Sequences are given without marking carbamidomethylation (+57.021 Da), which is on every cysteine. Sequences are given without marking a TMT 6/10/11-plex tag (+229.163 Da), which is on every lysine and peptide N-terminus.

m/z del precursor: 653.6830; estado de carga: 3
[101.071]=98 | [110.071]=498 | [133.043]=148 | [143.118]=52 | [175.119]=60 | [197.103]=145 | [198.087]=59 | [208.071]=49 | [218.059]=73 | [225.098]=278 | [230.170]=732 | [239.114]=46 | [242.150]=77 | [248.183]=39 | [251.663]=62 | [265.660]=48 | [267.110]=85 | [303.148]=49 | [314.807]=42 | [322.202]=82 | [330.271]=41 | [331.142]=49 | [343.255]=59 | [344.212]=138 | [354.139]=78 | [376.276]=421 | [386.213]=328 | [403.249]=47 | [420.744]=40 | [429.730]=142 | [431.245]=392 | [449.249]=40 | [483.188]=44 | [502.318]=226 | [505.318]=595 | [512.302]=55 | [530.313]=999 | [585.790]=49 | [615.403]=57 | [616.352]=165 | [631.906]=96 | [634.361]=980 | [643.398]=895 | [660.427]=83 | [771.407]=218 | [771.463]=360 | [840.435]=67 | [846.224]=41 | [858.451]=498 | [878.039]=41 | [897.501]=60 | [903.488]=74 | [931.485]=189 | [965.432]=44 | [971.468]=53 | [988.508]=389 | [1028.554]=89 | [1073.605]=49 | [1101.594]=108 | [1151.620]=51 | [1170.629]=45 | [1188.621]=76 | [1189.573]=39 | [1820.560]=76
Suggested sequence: NSVLQCGISHEEK (0.99)
Calculated monoisotopic mass: 1958.0297 Da
Error: -1.3 ppm
Share of listed intensity explained: 86%
Cleavages seen: 12 of 12
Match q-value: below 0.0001
Protein match: AMP deaminase 1 (Ampd1, Q3V1D3)
Protein positions: 683-695
Neutral mass: 1958.027 Da
Labelled peaks: 530.313 [b3] | 634.361 [y3] | 643.398 [b4] | 230.170 [whole tag] | 505.318 [y2] | 110.071 [Imm-H] | 858.451 [y5] | 376.276 [y1] | 431.245 [b2] | 988.508 [b7] | 771.463 [b5] | 386.213 [y4^2] | 225.098 [internal SH] | 502.318 [a3] | 931.485 [b6] | 616.352 [y3-H2O] | 133.043 [Imm-C(cam)] | 197.103 [internal SH-CO] | 429.730 [y5^2] | 344.212 [b1] | 1101.594 [b8] | 101.071 [Imm-Q] | 1028.554 [y7] | 267.110 [internal HE] | 354.139 [internal SHE] | 242.150 [internal LQ] | 1188.621 [b9] | 903.488 [a6] | 218.059 [internal CG] | 840.435 [y5-H2O] | 615.403 [a4] | 512.302 [b3-H2O] | 331.142 [internal CGI] | 585.790 [y8-H2O^2] | 1073.605 [a8] | 403.249 [a2] | 239.114 [internal HE-CO] | 483.188 [internal SHEE]

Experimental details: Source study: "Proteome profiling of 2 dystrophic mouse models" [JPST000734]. The sample was sourced from Mus musculus. For digestion, trypsin was used. Which instrument and fragmentation? Q Exactive and HCD.